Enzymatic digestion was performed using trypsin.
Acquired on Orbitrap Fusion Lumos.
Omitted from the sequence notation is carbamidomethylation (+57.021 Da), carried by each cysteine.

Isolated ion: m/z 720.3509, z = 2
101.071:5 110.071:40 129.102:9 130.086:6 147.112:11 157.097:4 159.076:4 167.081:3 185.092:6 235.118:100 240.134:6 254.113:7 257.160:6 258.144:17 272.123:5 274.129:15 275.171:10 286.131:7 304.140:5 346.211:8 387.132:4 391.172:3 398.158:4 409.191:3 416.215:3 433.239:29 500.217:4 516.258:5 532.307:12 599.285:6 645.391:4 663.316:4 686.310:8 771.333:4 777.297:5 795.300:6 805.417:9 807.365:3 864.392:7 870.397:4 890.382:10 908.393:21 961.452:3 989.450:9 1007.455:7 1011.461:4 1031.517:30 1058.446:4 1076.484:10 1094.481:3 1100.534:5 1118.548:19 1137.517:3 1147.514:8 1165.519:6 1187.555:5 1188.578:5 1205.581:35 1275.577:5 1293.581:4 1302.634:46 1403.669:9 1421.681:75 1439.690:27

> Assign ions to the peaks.
147.112: y1
275.171: y2
346.211: y3
433.239: y4
532.307: y5
645.391: y6
805.417: y7
1031.517: y9
516.258: y9++
1118.548: y10
1205.581: y11
1302.634: y12
235.118: b2
795.300: b7
398.158: b7++
908.393: b8
1007.455: b9
1094.481: b10
1165.519: b11
1293.581: b12
129.102: y1-H2O
130.086: y1-NH3
257.160: y2-H2O
258.144: y2-NH3
416.215: y4-NH3
1100.534: y10-H2O
1187.555: y11-H2O
304.140: b3-H2O
391.172: b4-H2O
777.297: b7-H2O
890.382: b8-H2O
989.450: b9-H2O
1076.484: b10-H2O
1147.514: b11-H2O
1275.577: b12-H2O
1439.690: p
157.097: int PS-CO
159.076: int SA
167.081: int PS-H2O
185.092: int PS
254.113: int PSS-H2O
272.123: int PSS
387.132: int PEC
500.217: int PECL
599.285: int PECLV
101.071: Imm-Q
110.071: Imm-H

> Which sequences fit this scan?
HPSSPECLVSAQK (99%)

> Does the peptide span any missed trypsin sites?
No missed sites.

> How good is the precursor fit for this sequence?
The expected m/z is 720.3510, making the error -0.2 ppm.

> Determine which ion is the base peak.
m/z 235.118, ion b2, the first 2 residues (HP), charge 1+.